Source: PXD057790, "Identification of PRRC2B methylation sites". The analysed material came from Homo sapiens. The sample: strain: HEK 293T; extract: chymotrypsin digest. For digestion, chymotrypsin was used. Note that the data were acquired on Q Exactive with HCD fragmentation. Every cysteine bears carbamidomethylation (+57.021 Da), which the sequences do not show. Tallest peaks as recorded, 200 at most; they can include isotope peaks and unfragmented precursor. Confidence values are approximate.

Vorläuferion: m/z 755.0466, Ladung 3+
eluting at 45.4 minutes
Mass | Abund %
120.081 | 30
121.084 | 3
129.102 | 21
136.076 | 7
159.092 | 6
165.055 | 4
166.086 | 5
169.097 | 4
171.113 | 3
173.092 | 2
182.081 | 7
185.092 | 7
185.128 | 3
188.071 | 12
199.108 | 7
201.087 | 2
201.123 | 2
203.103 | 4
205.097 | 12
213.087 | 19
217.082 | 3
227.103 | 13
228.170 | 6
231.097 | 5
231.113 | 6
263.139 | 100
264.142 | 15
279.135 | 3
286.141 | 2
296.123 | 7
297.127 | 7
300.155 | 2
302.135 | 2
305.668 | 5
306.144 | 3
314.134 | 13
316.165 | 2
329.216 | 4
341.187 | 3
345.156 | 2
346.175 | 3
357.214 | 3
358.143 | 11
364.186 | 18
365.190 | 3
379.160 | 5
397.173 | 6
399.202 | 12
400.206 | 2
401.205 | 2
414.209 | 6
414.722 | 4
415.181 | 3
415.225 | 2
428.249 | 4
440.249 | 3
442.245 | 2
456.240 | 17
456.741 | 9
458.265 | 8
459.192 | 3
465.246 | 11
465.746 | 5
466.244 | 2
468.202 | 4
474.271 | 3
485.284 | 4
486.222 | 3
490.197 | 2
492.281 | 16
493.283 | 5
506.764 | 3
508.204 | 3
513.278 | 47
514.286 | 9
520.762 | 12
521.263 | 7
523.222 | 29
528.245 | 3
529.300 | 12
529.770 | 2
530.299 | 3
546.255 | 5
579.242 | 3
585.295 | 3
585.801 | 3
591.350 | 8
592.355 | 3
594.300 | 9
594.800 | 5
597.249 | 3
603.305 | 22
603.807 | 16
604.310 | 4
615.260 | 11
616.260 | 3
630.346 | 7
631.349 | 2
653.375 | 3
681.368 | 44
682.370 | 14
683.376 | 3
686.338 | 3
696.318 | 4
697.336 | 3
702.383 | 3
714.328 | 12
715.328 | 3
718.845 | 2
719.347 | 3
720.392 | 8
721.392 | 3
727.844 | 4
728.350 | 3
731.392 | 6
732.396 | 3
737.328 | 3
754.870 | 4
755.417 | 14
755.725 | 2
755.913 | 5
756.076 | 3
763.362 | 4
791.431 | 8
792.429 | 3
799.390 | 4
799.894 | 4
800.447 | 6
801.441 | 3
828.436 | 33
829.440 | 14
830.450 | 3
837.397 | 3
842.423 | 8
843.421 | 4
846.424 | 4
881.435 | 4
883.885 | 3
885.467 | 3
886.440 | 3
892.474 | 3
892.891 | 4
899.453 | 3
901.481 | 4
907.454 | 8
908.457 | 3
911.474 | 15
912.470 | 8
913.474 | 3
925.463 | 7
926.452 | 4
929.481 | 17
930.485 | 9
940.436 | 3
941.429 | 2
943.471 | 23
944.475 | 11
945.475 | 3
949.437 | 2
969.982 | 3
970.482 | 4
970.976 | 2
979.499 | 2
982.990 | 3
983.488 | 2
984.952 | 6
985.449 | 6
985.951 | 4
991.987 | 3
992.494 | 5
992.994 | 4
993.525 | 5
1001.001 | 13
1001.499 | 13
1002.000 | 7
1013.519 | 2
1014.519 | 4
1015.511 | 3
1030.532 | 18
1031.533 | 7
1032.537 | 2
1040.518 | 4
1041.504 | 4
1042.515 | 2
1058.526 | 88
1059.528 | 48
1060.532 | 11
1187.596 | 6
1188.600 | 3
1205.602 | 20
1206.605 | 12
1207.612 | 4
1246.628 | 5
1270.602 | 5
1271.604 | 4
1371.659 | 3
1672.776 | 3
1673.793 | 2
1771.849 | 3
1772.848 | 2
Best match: RQEVPAFTEPDTTAEVKTPF
Confidence: secure
PTMs: none
Chemical formula: C101H155N25O34
Calculated monoisotopic mass: 2262.1168 Da
Precursor error: +0.5 ppm
From protein: Activating signal cointegrator 1 (TRIP4, Q15650)
Position in protein: 112-131
Peptide ends: one end was not made by the enzyme
Fragment assignments: 166.086 y1, 263.139 y2, 364.186 y3, 492.281 y4, 591.350 y5, 720.392 y6, 791.431 y7, 892.474 y8, 993.525 y9, 1205.602 y11, 603.305 y11++, 925.463 y17++, 414.209 b3, 513.278 b4, 305.668 b5++, 681.368 b6, 341.187 b6++, 828.436 b7, 414.722 b7++, 929.481 b8, 465.246 b8++, 1058.526 b9, 529.770 b9++, 1270.602 b11, 1371.659 b12, 1672.776 b15, 1771.849 b16, 1001.001 b18++, 346.175 y3-H2O, 474.271 y4-H2O, 702.383 y6-H2O, 1187.596 y11-H2O, 594.300 y11-H2O++, 911.474 b8-H2O, 456.240 b8-H2O++, 1040.518 b9-H2O, 1041.504 b9-NH3, 520.762 b9-H2O++, 727.844 b13-H2O++, 763.362 b14-H2O++, 991.987 b18-H2O++, 992.494 b18-NH3++, 485.284 a4, 653.375 a6, 1030.532 a9, 169.097 int(PA), 171.113 int(TP-CO), 173.092 int(TA), 185.092 int(PD-CO), 199.108 int(TP), 201.087 int(AE), 203.103 int(TT), 213.087 int(PD), 217.082 int(DT), 227.103 int(EP), 228.170 int(VK), 231.097 int(TE), 296.123 int(PDT-H2O), 300.155 int(AEV), 302.135 int(TAE), 314.134 int(PDT), 316.165 int(PAF), 329.216 int(VKT), 357.214 int(EVK), 401.205 int(TAEV), 415.181 int(PDTT), 428.249 int(AEVK), 486.222 int(PDTTA), 546.255 int(PAFTE), 615.260 int(PDTTAE), 120.081 imm. F, 121.084 imm. F isotope, 264.142 y2 isotope, 365.190 y3 isotope, 415.225 b7++ isotope, 456.741 b8-H2O++ isotope, 465.746 b8++ isotope, 466.244 b8++ 2nd isotope, 493.283 y4 isotope, 514.286 b4 isotope, 521.263 b9-H2O++ isotope, 592.355 y5 isotope, 594.800 y11-H2O++ isotope, 603.807 y11++ isotope, 604.310 y11++ 2nd isotope, 616.260 int(PDTTAE) isotope, 682.370 b6 isotope, 683.376 b6 2nd isotope, 721.392 y6 isotope, 728.350 b13-H2O++ isotope, 792.429 y7 isotope, 829.440 b7 isotope, 830.450 b7 2nd isotope, 912.470 b8-H2O isotope, 913.474 b8-H2O 2nd isotope, 930.485 b8 isotope, 992.994 b18-NH3++ isotope, 1001.499 b18++ isotope, 1002.000 b18++ 2nd isotope, 1031.533 a9 isotope, 1032.537 a9 2nd isotope, 1042.515 b9-NH3 isotope, 1059.528 b9 isotope, 1060.532 b9 2nd isotope, 1188.600 y11-H2O isotope, 1206.605 y11 isotope, 1207.612 y11 2nd isotope, 1271.604 b11 isotope, 1673.793 b15 isotope, 1772.848 b16 isotope